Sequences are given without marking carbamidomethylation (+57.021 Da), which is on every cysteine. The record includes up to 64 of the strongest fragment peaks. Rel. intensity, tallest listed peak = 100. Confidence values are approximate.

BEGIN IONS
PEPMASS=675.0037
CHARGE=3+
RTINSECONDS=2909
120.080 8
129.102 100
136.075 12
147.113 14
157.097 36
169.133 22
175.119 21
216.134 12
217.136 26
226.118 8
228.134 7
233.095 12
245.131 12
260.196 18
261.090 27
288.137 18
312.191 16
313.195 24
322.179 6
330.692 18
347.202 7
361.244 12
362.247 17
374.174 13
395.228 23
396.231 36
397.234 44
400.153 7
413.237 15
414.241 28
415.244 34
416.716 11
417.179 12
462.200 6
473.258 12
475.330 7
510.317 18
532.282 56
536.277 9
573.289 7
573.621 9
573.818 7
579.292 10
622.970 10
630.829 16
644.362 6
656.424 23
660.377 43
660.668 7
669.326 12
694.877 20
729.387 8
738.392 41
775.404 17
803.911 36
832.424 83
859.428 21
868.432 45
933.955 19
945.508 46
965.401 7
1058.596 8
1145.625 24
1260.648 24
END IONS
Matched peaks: 175.119: y1 +R; 347.202: y3 +TA; 532.282: y5 +GQ; 660.377: y6 +K; 330.692: y6++; 775.404: y7 +D; 832.424: y8 +G; 416.716: y8++; 945.508: y9 +L; 473.258: y9++; 1058.596: y10 +L; 1145.625: y11 +S; 1260.648: y12 +D; 630.829: y12++; 694.877: y13++ +K; 738.392: y14++ +S; 803.911: y15++ +M; 536.277: y15+++; 868.432: y16++ +E; 579.292: y16+++; 933.955: y17++ +M; 622.970: y17+++; 157.097: b1 +[+43.0058]-L; 288.137: b2 +M; 417.179: b3 +E; 965.401: b8; 322.179: y6-NH3++; 729.387: y14-H2O++; 859.428: y16-H2O++; 129.102: a1; 669.326: parent-NH3+++; 216.134: internal-SK; 233.095: internal-ME-CO; 261.090: internal-ME; 462.200: internal-MSKD
Proposed peptides:
* [+43.0058]-LMEMSKDSLLGDKGQTAR	99%
Precursor mass error: +0.9 ppm | Intensity explained: 64% | Protein match: DNA replication licensing factor MCM7 (MCM7, P33993) | Protein positions: 636-653 | Taxon: Homo sapiens

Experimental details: The origin of the sample is Homo sapiens. Conditions of this sample: clinical group: histologically normal; time: fetal; material: testis; extract: basic reversed-phase peptide fractionation; method: basic reversed-phase fractionation, LTQ Orbitrap Elite; fraction: 12. Digestion protease: trypsin. Frag. method: HCD.